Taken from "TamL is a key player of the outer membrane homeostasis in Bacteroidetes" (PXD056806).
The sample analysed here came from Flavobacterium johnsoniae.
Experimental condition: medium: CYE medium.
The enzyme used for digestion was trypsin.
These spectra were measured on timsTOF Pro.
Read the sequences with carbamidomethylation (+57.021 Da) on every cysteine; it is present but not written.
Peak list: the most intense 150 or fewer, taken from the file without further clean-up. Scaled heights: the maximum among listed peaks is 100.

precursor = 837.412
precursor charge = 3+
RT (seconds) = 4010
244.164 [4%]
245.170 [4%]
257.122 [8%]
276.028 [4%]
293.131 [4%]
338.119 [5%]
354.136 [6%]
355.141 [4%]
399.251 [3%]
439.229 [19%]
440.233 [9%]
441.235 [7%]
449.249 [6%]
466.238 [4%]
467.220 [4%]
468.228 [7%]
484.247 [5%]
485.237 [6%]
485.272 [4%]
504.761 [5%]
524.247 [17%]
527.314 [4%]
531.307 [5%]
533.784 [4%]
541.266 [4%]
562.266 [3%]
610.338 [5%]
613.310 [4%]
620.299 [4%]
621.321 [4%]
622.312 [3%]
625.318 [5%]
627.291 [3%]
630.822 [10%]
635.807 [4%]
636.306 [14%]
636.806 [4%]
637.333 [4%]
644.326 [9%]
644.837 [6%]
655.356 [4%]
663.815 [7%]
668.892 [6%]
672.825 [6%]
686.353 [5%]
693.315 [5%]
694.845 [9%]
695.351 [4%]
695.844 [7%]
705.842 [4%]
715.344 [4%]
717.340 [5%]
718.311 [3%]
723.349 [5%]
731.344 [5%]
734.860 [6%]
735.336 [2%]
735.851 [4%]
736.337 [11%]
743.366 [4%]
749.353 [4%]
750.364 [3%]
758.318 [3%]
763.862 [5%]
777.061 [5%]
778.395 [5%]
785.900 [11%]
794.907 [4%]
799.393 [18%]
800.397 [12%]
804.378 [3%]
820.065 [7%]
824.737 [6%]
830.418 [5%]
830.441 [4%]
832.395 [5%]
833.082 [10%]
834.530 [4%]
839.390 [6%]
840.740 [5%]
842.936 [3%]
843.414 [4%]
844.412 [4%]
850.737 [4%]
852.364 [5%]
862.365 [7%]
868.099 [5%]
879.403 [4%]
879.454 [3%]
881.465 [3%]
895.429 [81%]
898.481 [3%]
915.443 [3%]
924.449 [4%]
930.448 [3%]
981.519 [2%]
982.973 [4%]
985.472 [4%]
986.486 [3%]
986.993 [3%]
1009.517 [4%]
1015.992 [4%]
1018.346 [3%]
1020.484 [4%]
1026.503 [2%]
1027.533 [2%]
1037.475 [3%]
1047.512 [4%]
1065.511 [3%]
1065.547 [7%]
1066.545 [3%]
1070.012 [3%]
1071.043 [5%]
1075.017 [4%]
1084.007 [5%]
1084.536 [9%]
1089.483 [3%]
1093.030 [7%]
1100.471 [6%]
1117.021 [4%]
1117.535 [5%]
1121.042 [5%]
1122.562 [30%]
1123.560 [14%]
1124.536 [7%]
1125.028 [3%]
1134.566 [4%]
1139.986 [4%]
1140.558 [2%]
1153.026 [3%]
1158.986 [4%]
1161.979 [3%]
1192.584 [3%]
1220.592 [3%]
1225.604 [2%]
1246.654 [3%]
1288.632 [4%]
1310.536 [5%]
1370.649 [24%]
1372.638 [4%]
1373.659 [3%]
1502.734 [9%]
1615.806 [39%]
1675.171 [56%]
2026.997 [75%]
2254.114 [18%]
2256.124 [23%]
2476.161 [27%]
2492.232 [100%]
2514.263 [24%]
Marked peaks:
y2 244.16
y7 895.43
y8++ 504.76
y9 1065.55
y10 1122.56
y12 1370.65
y17++ 985.47
y18 2027.00
y20 2254.11
b2 257.12
b4 484.25
b5 541.27
b8++ 449.25
b9 1026.50
b10 1140.56
b11++ 644.33
b12++ 694.85
b13++ 723.35
b14 1502.73
b15 1615.81
y9-H2O 1047.51
b3-NH3 354.14
b4-H2O 466.24
b4-NH3 467.22
b5-NH3 524.25
b6-NH3 637.33
b8-H2O 879.45
b10-NH3++ 562.27
b11-NH3++ 635.81
b14-NH3++ 743.37
b15-H2O++ 799.39
b16-NH3++ 843.41
b17-H2O++ 924.45
b19-NH3++ 1075.02
b12++ isotope 695.35
y9 isotope 1066.55
y10 isotope 1123.56
Assignment: QQNIGLDKENFTGGISYNWTPK (0.99)
Modified residues: none | Elemental formula: C112H168N30O36 | Calculated monoisotopic mass: 2509.2238 Da | Explained intensity: 37% | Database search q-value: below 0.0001 | Protein match: Surface antigen (SAMN05444388_101477, A0A1M5GMC7) | Order not fixed by the main ion series: N3-I4, L6-K8, S16-T20, P21-K22